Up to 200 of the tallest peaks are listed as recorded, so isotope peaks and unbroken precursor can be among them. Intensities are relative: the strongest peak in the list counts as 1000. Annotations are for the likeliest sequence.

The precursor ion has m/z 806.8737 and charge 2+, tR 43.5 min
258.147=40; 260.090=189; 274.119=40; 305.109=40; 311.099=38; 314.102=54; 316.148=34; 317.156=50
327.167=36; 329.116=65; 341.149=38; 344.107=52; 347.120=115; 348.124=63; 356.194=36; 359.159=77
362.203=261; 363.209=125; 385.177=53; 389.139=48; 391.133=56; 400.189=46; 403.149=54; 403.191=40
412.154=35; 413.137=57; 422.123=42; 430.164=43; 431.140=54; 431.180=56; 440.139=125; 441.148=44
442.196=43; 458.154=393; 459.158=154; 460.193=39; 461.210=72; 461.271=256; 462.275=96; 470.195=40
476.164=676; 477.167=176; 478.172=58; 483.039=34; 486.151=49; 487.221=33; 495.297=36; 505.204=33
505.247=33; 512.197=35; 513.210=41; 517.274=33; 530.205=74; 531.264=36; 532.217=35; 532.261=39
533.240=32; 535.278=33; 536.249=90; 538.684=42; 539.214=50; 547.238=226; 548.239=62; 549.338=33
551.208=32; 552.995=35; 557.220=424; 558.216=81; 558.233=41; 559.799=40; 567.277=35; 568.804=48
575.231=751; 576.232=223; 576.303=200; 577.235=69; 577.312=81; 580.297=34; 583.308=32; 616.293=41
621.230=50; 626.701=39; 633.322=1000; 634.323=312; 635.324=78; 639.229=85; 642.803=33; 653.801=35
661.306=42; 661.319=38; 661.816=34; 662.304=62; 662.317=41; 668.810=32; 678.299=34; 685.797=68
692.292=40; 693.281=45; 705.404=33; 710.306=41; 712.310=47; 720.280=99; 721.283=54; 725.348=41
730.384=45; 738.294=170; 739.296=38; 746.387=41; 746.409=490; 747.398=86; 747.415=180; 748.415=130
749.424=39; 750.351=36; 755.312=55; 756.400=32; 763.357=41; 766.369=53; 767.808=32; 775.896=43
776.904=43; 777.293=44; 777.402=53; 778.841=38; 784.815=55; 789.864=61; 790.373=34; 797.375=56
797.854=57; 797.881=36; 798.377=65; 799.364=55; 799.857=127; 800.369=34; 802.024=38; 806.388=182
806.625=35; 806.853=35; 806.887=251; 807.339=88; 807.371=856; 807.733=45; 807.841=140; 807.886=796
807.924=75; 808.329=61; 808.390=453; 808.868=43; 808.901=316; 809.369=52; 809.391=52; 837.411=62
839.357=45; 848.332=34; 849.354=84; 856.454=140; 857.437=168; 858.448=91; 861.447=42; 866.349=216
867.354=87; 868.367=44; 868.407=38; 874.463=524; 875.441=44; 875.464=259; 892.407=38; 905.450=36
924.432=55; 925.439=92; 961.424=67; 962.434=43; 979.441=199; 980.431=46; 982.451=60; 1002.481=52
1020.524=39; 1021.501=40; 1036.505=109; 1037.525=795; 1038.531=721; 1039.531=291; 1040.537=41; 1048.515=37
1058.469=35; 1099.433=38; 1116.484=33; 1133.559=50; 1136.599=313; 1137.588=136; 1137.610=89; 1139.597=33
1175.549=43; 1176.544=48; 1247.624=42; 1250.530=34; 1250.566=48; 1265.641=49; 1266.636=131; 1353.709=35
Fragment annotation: 258.147: y2-NH3; 260.090: b3; 329.116: b4-H2O; 347.120: b4; 359.159: internal GDVS; 362.203: y3; 363.209: y3 13C; 431.180: internal DSEV; 458.154: b5-H2O; 459.158: b5-H2O 13C; 461.271: y4; 462.275: y4 13C; 476.164: b5; 477.167: b5 13C; 478.172: b5 13C2; 547.238: a6; 548.239: a6 13C; 557.220: b6-H2O; 559.799: y10-H2O^2+; 568.804: y10^2+; 575.231: b6; 576.232: b6 13C; 576.303: y5; 577.235: b6 13C2; 616.293: y6-NH3; 633.322: y6; 634.323: y6 13C; 635.324: y6 13C2; 710.306: a7; 720.280: b7-H2O; 721.283: b7-H2O 13C; 725.348: y13-H2O^2+; 738.294: b7; 739.296: b7 13C; 746.409: y7; 747.415: y7 13C; 748.415: y7 13C2; 749.424: y7 13C3; 797.375: p-H2O^2+; 797.854: p-NH3^2+; 797.881: p-H2O^2+ 13C; 798.377: p-H2O^2+ 13C2; 848.332: b8-H2O; 856.454: y8-H2O; 857.437: y8-NH3; 858.448: y8-NH3 13C; 866.349: b8; 867.354: b8 13C; 874.463: y8; 875.464: y8 13C; 961.424: b9-H2O; 962.434: b9-H2O 13C; 979.441: b9; 1037.525: y9; 1038.531: y9 13C; 1039.531: y9 13C2; 1040.537: y9 13C3; 1136.599: y10; 1137.610: y10 13C; 1247.624: y11-H2O; 1250.566: b12; 1265.641: y11; 1266.636: y11 13C
Suggested sequence: SGDSEVYQLGDVSQK isolated at M+1
Confidence: 90%
Modifications: none | Elemental formula: C67H106N18O28 | Bond coverage: 10 of 14 | Protein: Single-stranded DNA-binding protein, mitochondrial (SSBP1, Q04837) | Location: 67-81 | Protein's organism: Homo sapiens | Observed mass: 1611.733 Da (M+1 peak)

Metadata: Organism: Homo sapiens. Sample conditions: material: cerebral cortex; clinical group: chronic traumatic encephalopathy; extract: sarkosyl-insoluble fraction. Enzyme: trypsin. MS instrument: timsTOF Pro.